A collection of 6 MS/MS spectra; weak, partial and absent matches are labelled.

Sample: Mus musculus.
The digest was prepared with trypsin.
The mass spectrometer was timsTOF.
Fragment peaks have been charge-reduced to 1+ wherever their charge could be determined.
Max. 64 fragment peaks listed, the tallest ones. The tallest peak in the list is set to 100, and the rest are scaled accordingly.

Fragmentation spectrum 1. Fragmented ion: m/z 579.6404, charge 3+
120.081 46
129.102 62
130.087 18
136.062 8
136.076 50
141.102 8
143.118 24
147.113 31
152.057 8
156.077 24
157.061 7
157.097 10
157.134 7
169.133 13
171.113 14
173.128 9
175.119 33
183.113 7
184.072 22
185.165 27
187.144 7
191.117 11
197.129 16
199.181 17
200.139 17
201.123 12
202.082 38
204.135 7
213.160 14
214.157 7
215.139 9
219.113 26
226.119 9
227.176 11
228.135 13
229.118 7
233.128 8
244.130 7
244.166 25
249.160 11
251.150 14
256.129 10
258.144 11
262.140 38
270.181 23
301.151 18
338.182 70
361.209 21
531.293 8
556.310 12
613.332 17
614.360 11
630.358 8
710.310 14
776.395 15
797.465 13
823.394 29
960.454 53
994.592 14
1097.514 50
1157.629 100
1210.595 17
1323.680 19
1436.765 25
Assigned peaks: y2 (338.182) | y7 (960.454) | y8 (1097.514) | Y immonium (136.076) | b2 (202.082) | y1 (175.119) | y6 (823.394) | y11 (1436.765) | internal-GVL (270.181) | b2-H2O (184.072) | y10 (1323.680) | b3 (301.151) | y9 (1210.595) | y5 (710.310)
Candidate: [Carbamidomethyl]-SGVLIIHHLQEDYR (moderate)

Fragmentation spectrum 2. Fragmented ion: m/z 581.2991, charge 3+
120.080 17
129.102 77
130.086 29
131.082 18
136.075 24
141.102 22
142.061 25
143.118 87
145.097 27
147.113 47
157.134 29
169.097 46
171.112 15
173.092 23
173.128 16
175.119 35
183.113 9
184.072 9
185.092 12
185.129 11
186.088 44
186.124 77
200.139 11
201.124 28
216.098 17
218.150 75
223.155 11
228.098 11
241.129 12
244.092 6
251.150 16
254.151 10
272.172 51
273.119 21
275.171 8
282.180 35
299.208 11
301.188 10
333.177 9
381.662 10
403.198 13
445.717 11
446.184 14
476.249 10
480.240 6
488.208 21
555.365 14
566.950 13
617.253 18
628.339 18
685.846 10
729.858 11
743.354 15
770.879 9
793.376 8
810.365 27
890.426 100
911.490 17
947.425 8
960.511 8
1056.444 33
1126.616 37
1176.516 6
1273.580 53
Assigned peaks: a2 (143.118) | y1-H2O (129.102) | y2 (218.150) | y12 (1273.580) | y1 (147.113) | y1-NH3 (130.086) | y2-NH3 (201.124) | y7 (810.365) | F immonium (120.080) | b2 (171.112) | y2-H2O (200.139) | y13^2 (729.858) | y3 (333.177) | y8 (947.425) | b5-NH3^2 (275.171) | y11 (1176.516) | y4 (480.240)
Candidate: GIIK[Carbamidomethyl]PGATHSNEFDAK (moderate); else [Carbamidomethyl]-GIIKPGATHSNEFDAK (very low)
Localization is not certain.

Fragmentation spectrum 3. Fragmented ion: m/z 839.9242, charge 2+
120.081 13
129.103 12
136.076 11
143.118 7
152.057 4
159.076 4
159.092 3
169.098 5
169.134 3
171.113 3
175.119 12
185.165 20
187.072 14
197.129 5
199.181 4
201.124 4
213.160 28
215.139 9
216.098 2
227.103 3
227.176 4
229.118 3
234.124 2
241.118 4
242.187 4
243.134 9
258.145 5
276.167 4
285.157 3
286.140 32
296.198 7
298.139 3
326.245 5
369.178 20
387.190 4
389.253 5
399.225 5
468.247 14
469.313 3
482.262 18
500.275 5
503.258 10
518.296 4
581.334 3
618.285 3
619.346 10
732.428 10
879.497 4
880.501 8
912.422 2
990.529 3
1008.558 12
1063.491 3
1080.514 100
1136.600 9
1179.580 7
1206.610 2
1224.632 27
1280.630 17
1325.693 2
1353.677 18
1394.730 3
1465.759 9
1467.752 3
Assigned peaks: y9 (1080.514) | b3 (286.140) | internal-VI (213.160) | internal-VI-CO (185.165) | b5-H2O (482.262) | y11 (1280.630) | b2 (187.072) | F immonium (120.081) | y1 (175.119) | y4 (503.258) | internal-IT (215.139) | y10 (1179.580) | internal-AV-CO (143.118) | internal-VP (197.129) | b5 (500.275) | b4 (399.225) | internal-PA (169.098) | a3 (258.145) | a2 (159.076) | internal-TV (201.124) | b6-H2O (581.334) | internal-AV (171.113) | y9-NH3 (1063.491) | internal-VP-CO (169.134) | y5 (618.285) | y7 (912.422)
Candidate: DAVITVPAFFN[Deamidated]QAER (high)
Molecular formula: C76H115N19O24; Bond coverage: 9 of 14

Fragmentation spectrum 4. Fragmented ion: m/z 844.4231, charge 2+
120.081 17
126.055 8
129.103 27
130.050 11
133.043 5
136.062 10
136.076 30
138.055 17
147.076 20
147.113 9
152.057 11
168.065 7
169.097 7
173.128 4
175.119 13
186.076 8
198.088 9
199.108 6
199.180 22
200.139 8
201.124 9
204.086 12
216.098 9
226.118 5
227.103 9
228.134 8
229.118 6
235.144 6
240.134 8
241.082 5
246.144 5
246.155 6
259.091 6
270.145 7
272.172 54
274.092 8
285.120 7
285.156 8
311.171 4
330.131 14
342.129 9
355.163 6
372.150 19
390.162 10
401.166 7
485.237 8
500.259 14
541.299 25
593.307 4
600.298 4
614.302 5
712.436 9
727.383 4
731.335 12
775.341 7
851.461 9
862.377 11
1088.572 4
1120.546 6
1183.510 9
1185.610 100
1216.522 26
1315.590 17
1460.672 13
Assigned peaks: b12 (1185.610) | a2 (199.180) | y1 (147.076) | y14^2 (731.335) | y1-NH3 (130.050) | internal-PED (342.129) | y2-H2O (228.134) | internal-PAA (240.134) | y4-H2O (485.237) | y11 (1120.546) | internal-PEQ (355.163) | y2-NH3 (229.118) | y2 (246.144) | internal-GPA (226.118) | y5 (600.298) | b12^2 (593.307)
Candidate: LIPEDGPAAHSPEQVQ (low); else SSQSLPSDSSPQLQVK (very low)
More than one sequence is compatible with the scan.

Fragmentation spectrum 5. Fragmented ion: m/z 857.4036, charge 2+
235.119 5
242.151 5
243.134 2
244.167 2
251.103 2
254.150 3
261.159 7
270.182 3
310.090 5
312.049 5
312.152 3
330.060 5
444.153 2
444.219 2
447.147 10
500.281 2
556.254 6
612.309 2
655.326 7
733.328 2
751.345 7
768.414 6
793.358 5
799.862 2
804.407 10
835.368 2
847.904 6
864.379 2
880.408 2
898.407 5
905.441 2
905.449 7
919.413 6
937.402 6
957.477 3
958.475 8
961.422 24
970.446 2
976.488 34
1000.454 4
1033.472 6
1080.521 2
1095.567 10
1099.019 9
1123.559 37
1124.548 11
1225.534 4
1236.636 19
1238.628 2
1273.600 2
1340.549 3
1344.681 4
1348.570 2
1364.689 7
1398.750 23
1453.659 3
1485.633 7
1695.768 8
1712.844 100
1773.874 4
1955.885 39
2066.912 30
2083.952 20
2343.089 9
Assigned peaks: y8 (961.422) | b2 (261.159) | y10 (1225.534) | y12 (1453.659) | y11 (1340.549) | y7 (864.379)
Candidate: IFLDTYPNDETTER (low)

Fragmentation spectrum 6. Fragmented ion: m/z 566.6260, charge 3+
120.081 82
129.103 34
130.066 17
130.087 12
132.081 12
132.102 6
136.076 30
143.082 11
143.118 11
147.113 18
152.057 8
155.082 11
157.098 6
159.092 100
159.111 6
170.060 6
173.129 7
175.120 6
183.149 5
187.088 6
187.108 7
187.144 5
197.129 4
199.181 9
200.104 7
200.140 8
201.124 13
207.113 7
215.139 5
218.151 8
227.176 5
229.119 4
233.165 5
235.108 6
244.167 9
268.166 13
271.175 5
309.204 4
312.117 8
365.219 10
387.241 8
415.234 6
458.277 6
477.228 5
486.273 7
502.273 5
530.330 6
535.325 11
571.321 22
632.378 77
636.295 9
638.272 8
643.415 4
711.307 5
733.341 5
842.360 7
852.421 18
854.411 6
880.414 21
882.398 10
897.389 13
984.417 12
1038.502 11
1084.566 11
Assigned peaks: W immonium (159.092) | F immonium (120.081) | y6 (632.378) | y1-H2O (129.103) | b9 (880.414) | a9 (852.421) | y1 (147.113) | y5^2 (268.166) | y2-NH3 (201.124) | y1-NH3 (130.087) | internal-PG (155.082) | b2 (143.082) | y5 (535.325) | y3 (365.219) | b7 (636.295) | y2 (218.151) | y2-H2O (200.140) | internal-PGLFA (486.273) | internal-VS (187.108) | b3 (200.104) | internal-GV (157.098) | internal-PGLF (415.234)
Candidate: AAGVSVEPFWPGLFAK + a sodium ion in place of a proton (+21.982 Da) (site open) (high)